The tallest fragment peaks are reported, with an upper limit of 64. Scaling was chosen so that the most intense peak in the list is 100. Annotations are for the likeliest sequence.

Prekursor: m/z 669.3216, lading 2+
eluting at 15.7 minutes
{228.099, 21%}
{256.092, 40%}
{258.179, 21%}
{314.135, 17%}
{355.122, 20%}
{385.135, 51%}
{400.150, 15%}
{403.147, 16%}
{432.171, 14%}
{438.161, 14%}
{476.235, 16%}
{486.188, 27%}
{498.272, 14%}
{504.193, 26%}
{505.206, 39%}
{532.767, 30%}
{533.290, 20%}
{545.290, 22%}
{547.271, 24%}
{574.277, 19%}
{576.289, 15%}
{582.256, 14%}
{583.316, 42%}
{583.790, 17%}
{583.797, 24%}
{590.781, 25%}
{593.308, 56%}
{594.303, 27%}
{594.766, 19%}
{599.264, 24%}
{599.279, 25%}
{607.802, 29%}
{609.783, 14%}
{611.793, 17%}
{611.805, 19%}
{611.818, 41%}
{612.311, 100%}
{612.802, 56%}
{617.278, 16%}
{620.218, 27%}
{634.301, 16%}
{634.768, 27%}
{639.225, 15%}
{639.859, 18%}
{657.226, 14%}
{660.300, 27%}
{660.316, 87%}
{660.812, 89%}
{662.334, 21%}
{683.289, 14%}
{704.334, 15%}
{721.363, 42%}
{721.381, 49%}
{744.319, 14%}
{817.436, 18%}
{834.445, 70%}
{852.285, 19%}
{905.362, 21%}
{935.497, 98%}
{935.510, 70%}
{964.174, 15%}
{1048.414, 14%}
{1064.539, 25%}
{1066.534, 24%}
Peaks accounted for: b_3-H2O = 256.092, y_2-NH3 = 258.179, b_4-H2O = 385.135, b_4 = 403.147, b_5-H2O = 486.188, b_5 = 504.193, y_9²⁺ = 532.767, y_5-NH3 = 576.289, y_5 = 593.308, b_6-H2O = 599.264, y_11²⁺ = 611.805, b_6 = 617.278, parent-H2O²⁺ = 660.316, parent-NH3²⁺ = 660.812, y_6-NH3 = 704.334, y_6 = 721.363, y_7-NH3 = 817.436, y_7 = 834.445, b_8 = 905.362, y_8 = 935.497, y_9 = 1064.539
Putative peptide: DGTETLQC(+57.02)TGKK [0.99]
PTMs: carbamidomethylation on C8
Calculated monoisotopic mass: 1336.6293 Da
Error: -0.5 ppm
Intensity explained: 43%
Bonds covered: 7 of 11
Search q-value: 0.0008
Source protein: Asparagine--tRNA ligase (NEF87_004514, A0ABY6I088)
Position in protein: 45-56
Organism: Candidatus Lokiarchaeum
Neutral mass: 1336.629 Da

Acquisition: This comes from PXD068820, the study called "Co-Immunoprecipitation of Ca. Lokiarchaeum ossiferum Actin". The biological source of the sample is Candidatus Lokiarchaeum ossiferum. The proteins were cleaved with trypsin. The measurements were made on timsTOF HT.